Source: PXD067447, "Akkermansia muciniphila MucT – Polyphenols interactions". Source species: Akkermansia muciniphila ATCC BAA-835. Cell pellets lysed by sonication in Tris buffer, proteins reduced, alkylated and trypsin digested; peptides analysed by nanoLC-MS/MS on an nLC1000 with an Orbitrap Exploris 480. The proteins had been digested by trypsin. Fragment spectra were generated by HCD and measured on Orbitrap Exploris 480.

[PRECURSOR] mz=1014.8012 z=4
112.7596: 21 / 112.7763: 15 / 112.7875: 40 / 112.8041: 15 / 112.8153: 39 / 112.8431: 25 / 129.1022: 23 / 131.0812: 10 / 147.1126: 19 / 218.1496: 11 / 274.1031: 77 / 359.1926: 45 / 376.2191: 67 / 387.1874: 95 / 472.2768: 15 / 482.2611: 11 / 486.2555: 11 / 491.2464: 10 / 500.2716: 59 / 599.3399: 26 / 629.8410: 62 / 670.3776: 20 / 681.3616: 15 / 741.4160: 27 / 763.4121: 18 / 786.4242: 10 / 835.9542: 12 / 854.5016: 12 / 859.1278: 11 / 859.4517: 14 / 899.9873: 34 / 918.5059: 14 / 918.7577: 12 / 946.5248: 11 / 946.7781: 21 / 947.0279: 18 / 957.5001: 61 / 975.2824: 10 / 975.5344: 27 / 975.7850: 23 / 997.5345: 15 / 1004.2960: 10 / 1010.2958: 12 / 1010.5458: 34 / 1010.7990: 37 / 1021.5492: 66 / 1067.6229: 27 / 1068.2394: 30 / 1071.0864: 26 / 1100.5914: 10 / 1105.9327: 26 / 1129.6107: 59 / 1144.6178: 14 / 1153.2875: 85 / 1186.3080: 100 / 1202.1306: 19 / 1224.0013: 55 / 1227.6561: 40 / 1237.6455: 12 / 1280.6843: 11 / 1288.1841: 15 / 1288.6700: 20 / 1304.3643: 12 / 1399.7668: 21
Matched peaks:
y1 147.1126
y2 218.1496
y4 376.2191
y5 491.2464
y12^2 629.8410
y15^2 786.4242
y16^2 835.9542
y18^2 899.9873
y19^2 957.5001
y20^2 1021.5492
y20^3 681.3616
y21^2 1071.0864
y22^2 1144.6178
y22^3 763.4121
y23^2 1202.1306
y24^2 1237.6455
y25^2 1288.1841
y31^3 1068.2394
y32^3 1105.9327
y34^3 1153.2875
y35^3 1186.3080
y36^3 1224.0013
y37^4 946.5248
y38^4 975.2824
b3 274.1031
b4 387.1874
b5 500.2716
b6 599.3399
b7 670.3776
b8 741.4160
b9 854.5016
b11 1067.6229
b22^2 1129.6107
b28^2 1399.7668
b36^3 1227.6561
y1-H2O 129.1022
y4-NH3 359.1926
b5-H2O 482.2611
a2 131.0812
a5 472.2768
prec-H2O^4 1010.2958
prec-NH3^4 1010.5458
y37^4 iso1 946.7781
y37^4 iso2 947.0279
y38^4 iso1 975.5344
y38^4 iso2 975.7850
prec-NH3^4 iso1 1010.7990
Top hit: SADIIVAAIGRPAFVTADFVKDGAVVVDVGINRVEDASAK
Certainty: 99%
PTMs: none; Calculated mass: 4055.1691 Da; Share of listed intensity explained: 84%; Protein: Bifunctional protein FolD (folD, B2UM17); Precursor neutral mass: 4055.176 Da